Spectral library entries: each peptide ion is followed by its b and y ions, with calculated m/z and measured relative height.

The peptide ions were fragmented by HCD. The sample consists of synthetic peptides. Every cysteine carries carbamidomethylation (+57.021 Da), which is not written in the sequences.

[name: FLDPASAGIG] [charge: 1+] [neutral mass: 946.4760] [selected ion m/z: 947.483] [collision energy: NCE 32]
#m/z|intensità|assegnazione
376.19|999|b3
572.30|882|y7
759.37|748|b8
702.35|418|b7
544.28|307|b5
631.31|293|b6
261.16|290|b2
473.24|163|b4
872.45|148|b9
404.21|101|y5
246.14|73|y3
189.12|63|y2
687.33|35|y8
317.18|34|y4
475.25|20|y6

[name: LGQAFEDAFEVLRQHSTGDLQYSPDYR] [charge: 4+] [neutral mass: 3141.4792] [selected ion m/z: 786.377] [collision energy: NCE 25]
#m/z|intensità|assegnazione
948.78|999|y24(3+)
800.36|969|y6
925.10|905|y23(3+)
338.18|844|y2
299.17|695|b3
637.29|689|y5
550.26|672|y4
1010.47|597|y26(3+)
370.21|381|b4
876.08|345|y22(3+)
781.72|253|b21(3+)
171.11|245|b2
928.42|237|y7
1172.07|232|b21(2+)
991.47|183|y25(3+)
833.06|150|y21(3+)
275.63|145|y4(2+)
1108.04|136|b20(2+)
319.15|132|y5(2+)
1051.50|130|b19(2+)
1041.50|111|y8
517.28|109|b5
701.34|99|b19(3+)
865.08|96|b23(3+)
739.03|94|b20(3+)
1314.60|77|y11
400.68|75|y6(2+)
968.47|75|y16(2+)
836.07|71|b22(3+)
911.93|65|y15(2+)
1156.53|64|y9
914.95|63|b16(2+)
464.71|48|y7(2+)
1213.55|48|y10
771.04|48|y19(3+)
794.72|47|y20(3+)
175.12|44|y1
1018.00|40|y17(2+)
1253.60|39|b22(2+)
1401.63|39|y12
1156.06|39|y19(2+)
1082.52|31|y18(2+)
1191.58|31|y20(2+)
935.78|30|b25(3+)
1297.12|30|b23(2+)
1249.09|29|y21(2+)
646.32|29|b6
453.21|27|y3
769.85|23|y13(2+)
521.25|19|y8(2+)
1422.66|16|y24(2+)
832.38|15|b8

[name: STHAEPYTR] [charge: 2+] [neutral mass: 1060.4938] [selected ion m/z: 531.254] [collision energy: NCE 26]
#m/z|intensità|assegnazione
437.21|999|y7(2+)
175.12|535|y1
736.36|401|y6
536.28|302|y4
665.33|189|y5
326.15|163|b3
526.23|151|b5
397.18|133|b4
487.74|112|y8(2+)
873.42|75|y7